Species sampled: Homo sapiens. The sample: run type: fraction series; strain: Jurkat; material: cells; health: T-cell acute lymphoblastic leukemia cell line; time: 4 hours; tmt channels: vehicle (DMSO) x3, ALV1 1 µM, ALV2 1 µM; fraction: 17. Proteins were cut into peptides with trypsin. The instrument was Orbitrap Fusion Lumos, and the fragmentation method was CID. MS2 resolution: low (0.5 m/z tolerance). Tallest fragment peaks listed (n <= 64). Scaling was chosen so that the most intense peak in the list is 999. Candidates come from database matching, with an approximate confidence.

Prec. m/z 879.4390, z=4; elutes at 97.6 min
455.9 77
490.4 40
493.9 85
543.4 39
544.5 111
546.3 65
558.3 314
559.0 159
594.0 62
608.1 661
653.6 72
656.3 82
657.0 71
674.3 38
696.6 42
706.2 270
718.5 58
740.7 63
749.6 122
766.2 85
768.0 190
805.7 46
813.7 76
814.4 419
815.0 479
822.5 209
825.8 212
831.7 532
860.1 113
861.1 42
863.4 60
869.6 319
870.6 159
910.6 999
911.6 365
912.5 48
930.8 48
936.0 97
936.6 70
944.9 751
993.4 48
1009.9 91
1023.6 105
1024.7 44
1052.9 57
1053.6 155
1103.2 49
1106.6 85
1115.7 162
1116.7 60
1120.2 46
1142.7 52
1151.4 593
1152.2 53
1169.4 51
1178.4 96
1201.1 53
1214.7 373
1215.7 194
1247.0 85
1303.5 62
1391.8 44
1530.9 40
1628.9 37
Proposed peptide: [TMT6plex]-SRPSEAEEVPVSFDQPPEGSHLPC[Carbamidomethyl]YNK[TMT6plex] (99%)
Chemical formula: C148[13C]8H238N38[15N]2O50S; Calculated monoisotopic mass: 3513.7240 Da; Precursor mass error: +0.8 ppm; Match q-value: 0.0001; Species: Homo sapiens
Labelled peaks: 490.4 = y(2), 653.6 = y(3), 910.6 = y(5), 455.9 = y(5) 2+, 1023.6 = y(6), 1530.9 = y(11), 766.2 = y(11) 2+, 1009.9 = y(15) 2+, 1151.4 = y(18) 2+, 768.0 = y(18) 3+, 493.9 = b(7) 2+, 1115.7 = b(8), 558.3 = b(8) 2+, 1214.7 = b(9), 608.1 = b(9) 2+, 656.3 = b(10) 2+, 706.2 = b(11) 2+, 749.6 = b(12) 2+, 944.9 = b(15) 2+, 993.4 = b(16) 2+, 1178.4 = b(20) 2+, 1247.0 = b(21) 2+, 831.7 = b(21) 3+, 1303.5 = b(22) 2+, 869.6 = b(22) 3+ or y(13)-H2O 2+, 911.6 = y(5) isotope, 1024.7 = y(6) isotope, 1116.7 = b(8) isotope, 1215.7 = b(9) isotope